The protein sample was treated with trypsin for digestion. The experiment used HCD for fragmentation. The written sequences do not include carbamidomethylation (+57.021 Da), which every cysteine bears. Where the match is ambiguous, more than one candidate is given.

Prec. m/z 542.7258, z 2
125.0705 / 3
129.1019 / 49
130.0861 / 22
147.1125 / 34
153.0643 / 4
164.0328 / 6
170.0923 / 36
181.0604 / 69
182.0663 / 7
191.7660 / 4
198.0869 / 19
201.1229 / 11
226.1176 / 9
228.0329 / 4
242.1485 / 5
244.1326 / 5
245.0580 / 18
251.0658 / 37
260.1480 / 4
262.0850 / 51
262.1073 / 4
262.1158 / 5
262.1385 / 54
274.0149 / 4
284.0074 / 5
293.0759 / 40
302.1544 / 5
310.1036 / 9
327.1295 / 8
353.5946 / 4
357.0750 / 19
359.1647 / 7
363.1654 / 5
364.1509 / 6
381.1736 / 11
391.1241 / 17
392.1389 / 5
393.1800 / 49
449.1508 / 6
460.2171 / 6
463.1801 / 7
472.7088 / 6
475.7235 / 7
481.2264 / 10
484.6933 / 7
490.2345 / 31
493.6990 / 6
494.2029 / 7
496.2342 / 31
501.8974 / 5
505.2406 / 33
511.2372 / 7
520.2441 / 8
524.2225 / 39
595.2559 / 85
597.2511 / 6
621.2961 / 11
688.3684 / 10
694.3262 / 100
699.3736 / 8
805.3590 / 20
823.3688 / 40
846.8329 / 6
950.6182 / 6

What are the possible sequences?
NM(ox)EVAMMDK, very high, 99%

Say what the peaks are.
y1-18	129.1019
y1-17	130.0861
y1	147.1125
b2-64	198.0869
y2-18	244.1326
b2-17	245.0580
b2	262.0850
y2	262.1385
int(VAM)	302.1544
b3-64	327.1295
b3	391.1241
y3	393.1800
int(AMMD)	449.1508
y4	524.2225
y5	595.2559
y6	694.3262
y7-18	805.3590
y7	823.3688

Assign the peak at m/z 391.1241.
m/z: 391.1241 | Ion: b3 | Description: the first 3 residues (NME), charge 1+

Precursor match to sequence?
The deviation from the calculated m/z of 542.7272 is -2.6 ppm.

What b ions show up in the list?
b2 and b3.

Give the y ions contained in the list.
y1, y2, y3, y4, y5, y6 and y7.